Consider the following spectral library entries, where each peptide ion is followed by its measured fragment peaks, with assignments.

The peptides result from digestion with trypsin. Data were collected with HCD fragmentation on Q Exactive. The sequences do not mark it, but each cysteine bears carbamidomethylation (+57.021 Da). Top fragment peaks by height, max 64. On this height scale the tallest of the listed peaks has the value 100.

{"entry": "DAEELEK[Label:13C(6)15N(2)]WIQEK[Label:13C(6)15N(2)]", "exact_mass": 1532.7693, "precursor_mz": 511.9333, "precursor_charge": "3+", "MZ": [101.07,102.06,110.07,120.08,129.10,136.08,137.10,137.12,141.07,143.12,155.08,155.13,159.08,159.09,171.11,173.13,175.12,181.10,183.11,183.15,185.13,185.16,187.07,187.11,197.13,199.18,201.12,207.11,215.14,229.12,231.10,235.11,238.16,241.08,242.15,248.15,252.11,259.09,266.16,284.17,292.13,302.16,314.21,321.24,380.14,394.22,395.20,412.23,525.32,545.32,578.31,598.36,609.84,639.31,665.35,665.86,674.36,711.44,730.39,793.47,794.36,795.38,824.53,847.49], "intensity": [8.3,18.6,6.0,24.9,6.1,60.5,12.0,42.7,11.0,18.2,4.6,18.0,50.3,8.7,14.8,31.1,5.1,4.9,7.0,4.6,13.7,8.4,16.7,9.0,6.6,6.0,100.0,16.4,8.2,15.2,6.8,8.8,4.6,4.8,5.6,10.3,4.8,8.0,9.0,5.3,4.9,9.2,5.3,15.1,5.6,5.9,6.4,6.2,8.3,6.7,4.6,10.7,4.8,4.8,5.4,8.6,5.4,14.6,11.7,18.2,10.8,4.5,7.2,7.1], "annotation": ["immonium Q","immonium E","","","","","","y1-H2O","","","","y1","a2","immonium W","","","","","","","","","b2","","","","","","","","","","","","","","","","y2-H2O","y2","","","","","","y3-H2O","y3-NH3","y3","y4","y8++","","","y9++","","y10-H2O++","","y10++","","","","","","","y6"]}
Confidence: almost certain, 99%

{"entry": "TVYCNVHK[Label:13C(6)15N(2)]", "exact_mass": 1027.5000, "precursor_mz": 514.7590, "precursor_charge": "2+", "MZ": [101.07,102.06,110.07,116.07,128.11,129.10,136.08,137.10,137.12,138.07,155.13,156.08,158.09,167.12,171.08,173.13,175.12,178.13,181.10,185.13,199.07,201.12,223.16,242.15,251.15,257.16,258.11,274.17,286.10,292.19,314.10,324.10,329.19,374.15,412.74,414.70,438.14,452.26,460.77,461.27,479.91,482.71,498.30,505.30,506.74,509.22,509.90,516.78,537.21,559.24,564.36,576.31,646.27,665.33,674.27,682.34,692.28,779.33,824.49,825.46,828.39,892.41,903.51,921.52], "intensity": [11.7,5.4,39.0,1.7,6.6,6.9,26.1,8.8,19.8,3.8,7.9,1.4,1.7,1.5,1.5,100.0,10.9,6.6,3.4,11.7,1.9,15.1,25.0,6.7,10.5,7.9,3.2,9.8,1.8,20.1,1.6,4.7,4.0,4.8,7.7,8.0,5.2,1.6,4.3,25.6,1.6,9.9,3.4,4.2,2.1,1.5,1.6,2.0,4.2,1.7,3.2,1.5,3.8,7.2,3.9,1.6,1.8,12.4,6.1,1.7,29.0,5.0,1.6,7.1], "annotation": ["","","immonium H","","","","immonium Y","","y1-H2O","","y1","","","","","a2","","","","","","b2","","","","","","y2-H2O","","y2","","int. YC","","int. CNV","","y6++","int. YCN","","","","","","","y4","","","","","int. VYCN","","","","","y5","","","","","","","y6","","",""]}
Confidence: almost certain, 99%

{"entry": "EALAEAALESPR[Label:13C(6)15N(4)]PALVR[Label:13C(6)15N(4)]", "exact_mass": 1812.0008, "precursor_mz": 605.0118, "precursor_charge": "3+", "MZ": [101.07,102.06,110.07,120.08,120.10,127.09,129.10,136.08,136.09,137.11,137.12,143.12,155.08,155.13,157.13,159.09,173.09,173.13,183.08,185.09,185.13,185.17,187.11,197.13,199.18,200.14,201.09,201.12,224.15,229.12,243.13,252.18,268.17,272.12,296.16,314.17,339.20,367.20,385.21,458.29,496.24,522.81,540.78,541.29,549.28,563.29,565.37,572.29,579.35,614.38,614.87,649.88,650.28,650.39,705.90,714.40,714.91,749.92,750.43,754.40,796.49,806.97,810.50,897.55], "intensity": [16.9,28.1,21.0,30.3,5.0,11.2,22.5,53.1,4.9,6.8,37.5,5.7,22.9,17.0,21.3,11.4,51.4,14.7,14.7,6.1,74.5,4.6,6.4,4.4,10.8,4.7,76.2,22.1,4.6,10.1,4.6,5.2,6.1,10.0,31.0,19.5,5.2,13.5,4.6,16.8,5.9,5.3,12.0,18.2,4.7,10.5,5.3,15.0,18.5,4.4,35.1,14.9,4.8,80.8,12.7,5.5,70.2,13.0,100.0,4.1,5.1,23.4,5.1,7.9], "annotation": ["","a1","","","","","","","","","","","","","","","a2","","b2-H2O","int. SP","y1","","","","","","b2","","","","int. LE","","","int. AEA","b3-H2O","b3","","b4-H2O","b4","y8++","b5-H2O","y9++","","","","","y5","","y10++","","y11++","","","y12++","y13-H2O++","","y13++","","y14++","","","y15++","","y8-H2O"]}
Confidence: almost certain, 99%